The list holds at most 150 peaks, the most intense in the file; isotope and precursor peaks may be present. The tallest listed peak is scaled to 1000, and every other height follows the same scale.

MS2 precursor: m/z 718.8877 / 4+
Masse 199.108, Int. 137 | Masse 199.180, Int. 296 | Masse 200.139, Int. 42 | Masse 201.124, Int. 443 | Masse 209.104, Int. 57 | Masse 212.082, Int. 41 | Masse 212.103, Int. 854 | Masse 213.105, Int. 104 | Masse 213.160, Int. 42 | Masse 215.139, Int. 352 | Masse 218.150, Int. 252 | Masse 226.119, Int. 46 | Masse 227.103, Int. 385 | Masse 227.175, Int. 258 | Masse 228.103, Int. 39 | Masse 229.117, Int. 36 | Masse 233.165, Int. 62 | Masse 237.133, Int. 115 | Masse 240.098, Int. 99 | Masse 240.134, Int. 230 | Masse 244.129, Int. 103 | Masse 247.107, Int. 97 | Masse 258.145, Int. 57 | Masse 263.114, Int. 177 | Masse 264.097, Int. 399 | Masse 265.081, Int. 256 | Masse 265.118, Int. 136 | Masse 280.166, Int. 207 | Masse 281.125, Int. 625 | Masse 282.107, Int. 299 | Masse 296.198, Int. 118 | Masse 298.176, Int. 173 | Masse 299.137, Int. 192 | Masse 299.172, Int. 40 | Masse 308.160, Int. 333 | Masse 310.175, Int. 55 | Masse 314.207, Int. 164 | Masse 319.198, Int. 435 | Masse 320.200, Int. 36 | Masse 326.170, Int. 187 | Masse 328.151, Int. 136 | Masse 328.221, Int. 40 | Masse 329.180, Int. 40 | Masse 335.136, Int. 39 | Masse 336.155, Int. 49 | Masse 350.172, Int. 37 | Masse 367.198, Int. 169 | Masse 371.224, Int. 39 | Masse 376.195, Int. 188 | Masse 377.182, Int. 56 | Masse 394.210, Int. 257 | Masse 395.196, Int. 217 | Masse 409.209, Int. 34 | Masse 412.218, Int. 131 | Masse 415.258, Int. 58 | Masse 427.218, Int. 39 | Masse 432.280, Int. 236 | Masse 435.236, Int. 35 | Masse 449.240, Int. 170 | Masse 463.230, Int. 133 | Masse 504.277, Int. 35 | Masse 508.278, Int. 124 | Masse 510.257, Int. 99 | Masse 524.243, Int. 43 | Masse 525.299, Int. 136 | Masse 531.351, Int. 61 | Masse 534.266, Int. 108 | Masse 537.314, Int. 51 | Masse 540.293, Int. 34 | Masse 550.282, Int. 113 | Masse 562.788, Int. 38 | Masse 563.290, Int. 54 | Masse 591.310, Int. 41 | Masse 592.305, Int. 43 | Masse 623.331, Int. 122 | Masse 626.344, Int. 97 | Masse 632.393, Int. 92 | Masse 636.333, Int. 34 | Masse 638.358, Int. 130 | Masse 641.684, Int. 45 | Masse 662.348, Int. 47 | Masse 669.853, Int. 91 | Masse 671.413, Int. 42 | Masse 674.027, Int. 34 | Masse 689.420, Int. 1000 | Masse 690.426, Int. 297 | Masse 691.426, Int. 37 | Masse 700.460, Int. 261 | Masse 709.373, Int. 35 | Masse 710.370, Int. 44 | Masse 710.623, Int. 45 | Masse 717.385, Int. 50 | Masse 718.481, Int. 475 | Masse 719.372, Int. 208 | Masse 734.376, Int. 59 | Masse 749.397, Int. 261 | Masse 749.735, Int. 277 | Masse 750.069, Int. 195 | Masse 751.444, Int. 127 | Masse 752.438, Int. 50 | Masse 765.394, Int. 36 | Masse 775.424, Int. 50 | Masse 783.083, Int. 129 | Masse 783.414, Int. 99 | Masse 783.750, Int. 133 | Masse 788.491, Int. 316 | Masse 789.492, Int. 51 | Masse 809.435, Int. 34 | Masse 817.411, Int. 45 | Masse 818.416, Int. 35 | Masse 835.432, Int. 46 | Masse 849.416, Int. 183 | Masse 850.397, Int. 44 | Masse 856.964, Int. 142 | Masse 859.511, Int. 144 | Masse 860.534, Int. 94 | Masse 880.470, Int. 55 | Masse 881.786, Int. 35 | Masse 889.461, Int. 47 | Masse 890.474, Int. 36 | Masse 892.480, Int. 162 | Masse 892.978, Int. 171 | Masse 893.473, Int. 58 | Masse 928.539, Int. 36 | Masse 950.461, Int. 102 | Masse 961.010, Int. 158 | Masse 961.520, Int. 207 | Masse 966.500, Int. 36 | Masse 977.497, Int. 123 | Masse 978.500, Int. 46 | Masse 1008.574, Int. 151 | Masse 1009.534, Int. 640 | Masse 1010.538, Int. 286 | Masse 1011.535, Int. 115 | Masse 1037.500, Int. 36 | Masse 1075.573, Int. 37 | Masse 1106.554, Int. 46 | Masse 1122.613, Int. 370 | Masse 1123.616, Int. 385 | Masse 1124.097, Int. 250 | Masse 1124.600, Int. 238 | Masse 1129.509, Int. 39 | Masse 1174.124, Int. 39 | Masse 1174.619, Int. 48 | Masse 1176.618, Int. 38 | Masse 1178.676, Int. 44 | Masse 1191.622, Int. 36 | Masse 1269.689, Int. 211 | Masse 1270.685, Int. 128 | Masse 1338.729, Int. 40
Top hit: NPSLLTPEVHASLDKFLC[Trioxidation]AVGTVLTAK [0.85]
Modifications: trioxidation on C18
Chemical formula: C127H210N32O41S
Error: +5.7 ppm
Matched intensity: 54%
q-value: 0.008
Protein match: Hemoglobin alpha, subunit A (HBAA, B5G3P7)
Residues: 114-140
Protein's organism: Taeniopygia guttata
Neutral mass: 2871.522 Da
Order not fixed by the main ion series: N1-P2, E8-V9, H10-F16, L17-C18, A26-K27
Peak identities: 689.42 [y(7)]; 212.10 [b(2)]; 281.13 [b(3)-H2O]; 201.12 [y(2)-NH3]; 319.20 [y(3)]; 1123.62 [y(11)]; 227.10 [internal PE]; 215.14 [internal LT]; 308.16 [internal PEV-H2O]; 788.49 [y(8)]; 282.11 [b(3)-NH3]; 690.43 [y(7) isotope]; 199.18 [internal LL-CO]; 227.18 [internal LL]; 394.21 [b(4)-H2O]; 218.15 [y(2)]; 1124.10 [y(21)++]; 1124.60 [y(21)++ isotope]; 432.28 [y(4)]; 240.13 [internal VGT-H2O]; 395.20 [b(4)-NH3]; 961.52 [y(18)++]; 280.17 [internal PSL-H2O]; 299.14 [b(3)]; 326.17 [internal PEV]; 298.18 [internal PSL]; 314.21 [internal SLL]; 859.51 [y(9)]; 199.11 [internal TP]; 328.15 [internal TPE]; 525.30 [b(5)]; 463.23 [internal PEVH]; 412.22 [b(4)]; 508.28 [b(5)-NH3]; 296.20 [internal SLL-H2O]; 237.13 [internal VH]; 534.27 [internal PEVHA]; 213.11 [b(2) isotope]; 244.13 [internal DK]; 626.34 [b(6)]; 632.39 [y(6)]; 531.35 [y(5)]; 415.26 [y(4)-NH3]; 258.15 [internal VGT]; 209.10 [internal HA]; 789.49 [y(8) isotope]; 1106.55 [y(11)-NH3]; 835.43 [b(8)-NH3]; 213.16 [internal VL]; 671.41 [y(7)-H2O]; 200.14 [y(2)-H2O]; 329.18 [internal AVGT]; 328.22 [internal LLT]; 427.22 [internal TPEV]; 1075.57 [y(20)++]; 691.43 [y(7) 2nd isotope]; 320.20 [y(3) isotope]; 229.12 [internal EV]

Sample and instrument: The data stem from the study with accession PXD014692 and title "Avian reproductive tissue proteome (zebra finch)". The analysed material came from Taeniopygia guttata. Experimental condition: run type: fraction series; extract: RIPA buffer protein extract, SDS-PAGE in-gel tryptic digest. Protein cleavage by trypsin. The peptide ions were fragmented by HCD; the mass spectrometer was Q Exactive.